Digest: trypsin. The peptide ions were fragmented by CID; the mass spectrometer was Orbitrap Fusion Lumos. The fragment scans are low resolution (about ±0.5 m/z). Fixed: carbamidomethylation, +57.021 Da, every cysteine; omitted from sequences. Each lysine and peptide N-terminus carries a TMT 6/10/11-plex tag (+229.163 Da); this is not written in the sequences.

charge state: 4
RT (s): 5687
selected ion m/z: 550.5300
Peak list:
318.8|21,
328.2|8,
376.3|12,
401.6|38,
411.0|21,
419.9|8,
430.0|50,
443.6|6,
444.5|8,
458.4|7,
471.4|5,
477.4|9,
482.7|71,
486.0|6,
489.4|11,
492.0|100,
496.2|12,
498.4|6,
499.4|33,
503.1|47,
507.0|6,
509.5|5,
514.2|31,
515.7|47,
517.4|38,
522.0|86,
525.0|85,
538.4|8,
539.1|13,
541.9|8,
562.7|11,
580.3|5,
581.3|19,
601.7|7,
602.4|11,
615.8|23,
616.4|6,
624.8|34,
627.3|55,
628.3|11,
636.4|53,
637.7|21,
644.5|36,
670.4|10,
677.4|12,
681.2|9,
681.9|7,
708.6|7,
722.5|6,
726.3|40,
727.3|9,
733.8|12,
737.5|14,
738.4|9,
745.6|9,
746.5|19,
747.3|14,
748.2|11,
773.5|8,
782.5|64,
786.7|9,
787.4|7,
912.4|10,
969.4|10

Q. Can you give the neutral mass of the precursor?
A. 2198.091 Da, found by subtracting 1.00728 from the m/z and multiplying the difference by 4.

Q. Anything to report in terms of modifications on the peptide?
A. No, none to report.

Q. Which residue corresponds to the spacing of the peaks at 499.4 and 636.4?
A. Taking the difference yields 137.0, in agreement with histidine (H), residue mass 137.1.

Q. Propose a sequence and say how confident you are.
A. LGVHPLSCHGWVLGEHGD
Match probability: 0.99

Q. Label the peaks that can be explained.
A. 328.2 is y3, 514.2 is y5, 627.3 is y6, 726.3 is y7, 912.4 is y8, 969.4 is y9, 677.4 is y12++, 733.8 is y13++, 782.5 is y14++, 522.0 is y14+++, 499.4 is b3, 636.4 is b4, 318.8 is b4++, 615.8 is b9++, 644.5 is b10++, 430.0 is b10+++, 737.5 is b11++, 492.0 is b11+++, 787.4 is b12++, 525.0 is b12+++, 496.2 is y5-H2O, 773.5 is y14-H2O++, 471.4 is a3, 624.8 is b15+++ or y11-H2O++, 628.3 is y6 M+1, 727.3 is y7 M+1

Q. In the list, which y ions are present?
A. y3, y5, y6, y7, y8, y9, y12, y13 and y14.

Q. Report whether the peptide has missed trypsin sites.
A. Zero missed sites.